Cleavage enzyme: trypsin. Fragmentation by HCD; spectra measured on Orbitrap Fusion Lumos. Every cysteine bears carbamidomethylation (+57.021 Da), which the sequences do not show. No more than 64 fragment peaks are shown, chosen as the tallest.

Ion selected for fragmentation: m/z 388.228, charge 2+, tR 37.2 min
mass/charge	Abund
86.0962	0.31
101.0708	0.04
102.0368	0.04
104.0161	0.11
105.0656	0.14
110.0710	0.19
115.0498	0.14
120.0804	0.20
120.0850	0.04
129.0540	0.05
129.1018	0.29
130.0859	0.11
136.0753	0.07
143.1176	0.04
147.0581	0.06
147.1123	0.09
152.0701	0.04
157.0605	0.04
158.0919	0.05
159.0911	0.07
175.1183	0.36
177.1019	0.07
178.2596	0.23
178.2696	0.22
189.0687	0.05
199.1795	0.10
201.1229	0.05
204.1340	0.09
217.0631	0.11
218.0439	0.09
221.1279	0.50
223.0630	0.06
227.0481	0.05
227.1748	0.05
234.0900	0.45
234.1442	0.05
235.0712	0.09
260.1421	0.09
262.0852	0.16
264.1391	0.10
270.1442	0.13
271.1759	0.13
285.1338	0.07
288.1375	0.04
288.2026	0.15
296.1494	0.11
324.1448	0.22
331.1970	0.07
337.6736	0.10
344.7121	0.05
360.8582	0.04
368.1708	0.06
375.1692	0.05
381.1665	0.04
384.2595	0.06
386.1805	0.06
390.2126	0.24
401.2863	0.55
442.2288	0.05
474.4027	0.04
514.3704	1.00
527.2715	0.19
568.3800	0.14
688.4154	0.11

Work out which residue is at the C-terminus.
R, that is, arginine.

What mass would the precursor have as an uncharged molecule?
Taking the proton mass 1.00728 off the m/z and then multiplying by 2 gives 774.441 Da.

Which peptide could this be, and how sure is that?
GGM(ox)LLLR, high

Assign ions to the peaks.
- immonium L/I, 86.0962
- b_2, 115.0498
- y_1-NH3, 158.0919
- y_1, 175.1183
- a_3, 234.0900
- b_3, 262.0852
- y_2-NH3, 271.1759
- y_2, 288.2026
- b_4, 375.1692
- y_3-NH3, 384.2595
- y_3, 401.2863
- y_4, 514.3704

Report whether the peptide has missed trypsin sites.
No missed cleavages.